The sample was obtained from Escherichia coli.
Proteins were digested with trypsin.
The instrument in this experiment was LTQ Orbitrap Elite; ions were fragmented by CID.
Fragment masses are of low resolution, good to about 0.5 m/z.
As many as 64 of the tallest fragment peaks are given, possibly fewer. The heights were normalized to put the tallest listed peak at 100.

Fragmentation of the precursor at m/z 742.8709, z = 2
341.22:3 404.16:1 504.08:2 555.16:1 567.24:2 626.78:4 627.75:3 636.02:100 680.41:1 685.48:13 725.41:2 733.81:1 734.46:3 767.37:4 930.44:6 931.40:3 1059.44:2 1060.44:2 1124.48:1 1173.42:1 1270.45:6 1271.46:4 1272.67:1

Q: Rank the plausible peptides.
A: DVPNEYSIYKEK (99%)

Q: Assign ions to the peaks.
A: 404.16 (y3) | 555.16 (b5) | 567.24 (y4) | 626.78 (y10-H2O(2+)) | 636.02 (y10(2+)) | 680.41 (y5) | 685.48 (y11(2+)) | 767.37 (y6) | 930.44 (y7) | 931.40 (y7 iso1) | 1059.44 (y8) | 1060.44 (y8 iso1) | 1270.45 (y10) | 1271.46 (y10 iso1)

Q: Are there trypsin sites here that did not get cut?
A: 1 found, after K10.

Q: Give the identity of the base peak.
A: You are looking at y10(2+) at m/z 636.02, which corresponds to the last 10 residues (PNEYSIYKEK), charge 2+.

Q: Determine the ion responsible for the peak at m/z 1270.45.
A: m/z 1270.45 is due to y10, that is, the last 10 residues (PNEYSIYKEK), charge 1+.